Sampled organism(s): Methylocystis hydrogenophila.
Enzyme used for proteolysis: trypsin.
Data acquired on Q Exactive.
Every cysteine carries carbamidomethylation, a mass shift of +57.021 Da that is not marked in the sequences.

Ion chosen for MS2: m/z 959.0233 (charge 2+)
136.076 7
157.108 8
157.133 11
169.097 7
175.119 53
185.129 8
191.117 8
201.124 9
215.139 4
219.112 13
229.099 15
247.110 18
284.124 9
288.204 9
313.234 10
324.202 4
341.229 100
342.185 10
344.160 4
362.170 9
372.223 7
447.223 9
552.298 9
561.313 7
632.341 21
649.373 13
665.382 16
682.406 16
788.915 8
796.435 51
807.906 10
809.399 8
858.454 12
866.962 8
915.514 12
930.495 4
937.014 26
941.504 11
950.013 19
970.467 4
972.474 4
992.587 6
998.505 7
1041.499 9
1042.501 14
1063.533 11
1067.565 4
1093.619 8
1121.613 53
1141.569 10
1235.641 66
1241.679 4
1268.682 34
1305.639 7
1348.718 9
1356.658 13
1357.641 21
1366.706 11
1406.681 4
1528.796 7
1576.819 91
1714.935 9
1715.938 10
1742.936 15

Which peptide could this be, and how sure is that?
AIRPMLPAAAEFPYTLR, probability 0.99

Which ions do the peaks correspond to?
175.119,y1
288.204,y2
649.373,y5
796.435,y6
1235.641,y11
1348.718,y12
1576.819,y14
788.915,y14++
866.962,y15++
185.129,b2
341.229,b3
682.406,b6
1121.613,b11
561.313,b11++
1268.682,b12
1528.796,b14
1742.936,b16
157.108,y1-H2O
372.223,y3-NH3
632.341,y5-NH3
858.454,y15-NH3++
324.202,b3-NH3
552.298,b5-NH3
665.382,b6-NH3
157.133,a2
313.234,a3
1093.619,a11
1714.935,a16
950.013,p-H2O++
169.097,internal-PA
215.139,internal-TL
229.099,internal-PM
342.185,internal-PML
344.160,internal-PYT-H2O
362.170,internal-PYT
136.076,Y immonium
1715.938,a16 isotope

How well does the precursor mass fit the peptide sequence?
The mass error is -1.1 ppm, as the calculated m/z is 959.0244.

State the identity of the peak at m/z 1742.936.
That's b16 at m/z 1742.936, in other words the first 16 residues (AIRPMLPAAAEFPYTL), charge 1+.

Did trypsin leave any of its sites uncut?
No missed cleavages.

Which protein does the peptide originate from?
Polyribonucleotide nucleotidyltransferase (pnp, A0A9W6GSX5, Methylocystis echinoides), residues 411 to 427 (shared; other genes: 1).